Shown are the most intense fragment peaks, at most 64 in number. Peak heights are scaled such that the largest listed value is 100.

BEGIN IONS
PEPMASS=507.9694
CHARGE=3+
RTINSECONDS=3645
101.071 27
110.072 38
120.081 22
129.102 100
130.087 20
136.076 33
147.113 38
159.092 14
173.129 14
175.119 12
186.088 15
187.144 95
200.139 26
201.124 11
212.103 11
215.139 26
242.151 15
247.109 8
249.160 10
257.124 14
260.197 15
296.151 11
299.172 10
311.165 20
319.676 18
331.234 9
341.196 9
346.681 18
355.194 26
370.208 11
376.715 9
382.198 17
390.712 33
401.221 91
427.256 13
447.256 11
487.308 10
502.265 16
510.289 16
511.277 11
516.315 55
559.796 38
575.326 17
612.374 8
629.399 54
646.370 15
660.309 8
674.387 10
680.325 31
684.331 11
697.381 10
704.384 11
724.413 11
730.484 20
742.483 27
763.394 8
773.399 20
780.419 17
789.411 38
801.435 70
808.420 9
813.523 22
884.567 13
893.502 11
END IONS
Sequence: KLMHQAALLGQALK
Posterior probability: 0.99
PTMs: none | Share of listed intensity explained: 44% | Source protein: Thioredoxin reductase 1, cytoplasmic (Txnrd1, Q9JMH6) | Taxon: Mus musculus | Neutral mass: 1520.886 Da
Matched peaks: 147.113 y1 +K, 260.197 y2 +L, 331.234 y3 +A, 516.315 y5 +GQ, 629.399 y6 +L, 742.483 y7 +L, 813.523 y8 +A, 510.289 b4, 319.676 b5²⁺ +Q, 355.194 b6²⁺ +A, 780.419 b7 +A, 390.712 b7²⁺, 893.502 b8 +L, 447.256 b8²⁺, 129.102 y1-H2O, 130.087 y1-NH3, 612.374 y6-NH3, 311.165 b5-NH3²⁺, 346.681 b6-NH3²⁺, 763.394 b7-NH3, 382.198 b7-NH3²⁺, 257.124 int. GQA, 299.172 int. LGQ, 370.208 int. LGQA, 101.071 imm Q, 110.072 imm H

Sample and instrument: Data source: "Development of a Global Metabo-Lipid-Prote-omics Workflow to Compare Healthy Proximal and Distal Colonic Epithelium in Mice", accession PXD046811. Source species: Mus musculus. Conditions of this sample: genotype: wild type; health: healthy. The digest was prepared with trypsin. The measurements used Q Exactive HF-X as the mass spectrometer and HCD for fragmentation.